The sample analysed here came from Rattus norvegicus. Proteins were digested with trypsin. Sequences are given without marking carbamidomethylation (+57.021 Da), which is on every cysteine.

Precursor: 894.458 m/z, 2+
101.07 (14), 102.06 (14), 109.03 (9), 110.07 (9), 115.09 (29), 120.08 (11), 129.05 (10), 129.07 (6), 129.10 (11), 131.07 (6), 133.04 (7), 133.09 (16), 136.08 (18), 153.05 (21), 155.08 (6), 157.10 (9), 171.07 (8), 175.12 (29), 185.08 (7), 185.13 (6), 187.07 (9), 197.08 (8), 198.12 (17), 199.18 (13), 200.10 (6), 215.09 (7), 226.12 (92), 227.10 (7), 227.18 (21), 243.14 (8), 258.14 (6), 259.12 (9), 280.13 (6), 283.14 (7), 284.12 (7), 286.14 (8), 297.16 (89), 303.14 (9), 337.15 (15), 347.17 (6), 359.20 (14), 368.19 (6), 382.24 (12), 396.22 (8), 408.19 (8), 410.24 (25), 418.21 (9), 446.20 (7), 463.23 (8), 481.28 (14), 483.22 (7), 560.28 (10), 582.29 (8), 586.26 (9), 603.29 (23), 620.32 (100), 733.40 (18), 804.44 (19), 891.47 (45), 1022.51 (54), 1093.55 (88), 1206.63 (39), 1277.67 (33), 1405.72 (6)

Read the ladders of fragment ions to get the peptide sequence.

In neutral form, the 2+ precursor at m/z 894.458 has a mass of 1786.901 Da.

y ladder, read from the C-terminal end, beginning with water plus a proton (19.018):
y1 175.12: +156.10 = R
y? 620.32: +445.20 = unidentified residues
y? 733.40: +113.08 = L/I
y? 804.44: +71.04 = A
y? 891.47: +87.03 = S
y? 1022.51: +131.04 = M
y? 1093.55: +71.04 = A
y? 1206.63: +113.08 = L/I
y? 1277.67: +71.04 = A
y? 1405.72: +128.05 = Q
Subtracting the last y ion from MH+: 382.19 = unidentified residues

Take a proton (1.007) as the start and read the b series from the N-terminus:
b? 157.10: +156.09 = maybe R, or G + V; order not shown
b? 286.14: +129.04 = E
b? 582.29: +296.15 = unidentified residues

Across the two ladders, b 286.14 to the complement of y 1405.72: 97.06 = P

That gives {156.09}EPQALAMSAL{445.20}R; these steps do not settle the rest. Leu and Ile weigh the same, so both are written L.

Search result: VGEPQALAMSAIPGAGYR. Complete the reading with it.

The gap of 156.09 is VG, calculated 156.090.
The gap of 445.20 is PGAGY, calculated 445.196.
Calculated mass 1786.904 Da; observed 1786.901 Da.

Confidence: almost certain, 99%
Fragment assignments: 101.07 immonium Q; 102.06 immonium E; 129.07 int(GA); 129.10 a2; 136.08 immonium Y; 155.08 int(PG); 157.10 b2; 175.12 y1; 185.13 int(AL); 187.07 int(GE); 198.12 int(PQ-CO); 200.10 int(QA); 226.12 int(PQ); 227.10 int(EP); 258.14 a3; 283.14 int(PGAG); 284.12 int(GEP); 286.14 b3; 297.16 int(PQA); 410.24 int(PQAL); 446.20 int(PGAGY); 481.28 int(PQALA); 582.29 b6; 603.29 y6-NH3; 620.32 y6; 733.40 y7; 804.44 y8; 891.47 y9; 1022.51 y10; 1093.55 y11; 1206.63 y12; 1277.67 y13; 1405.72 y14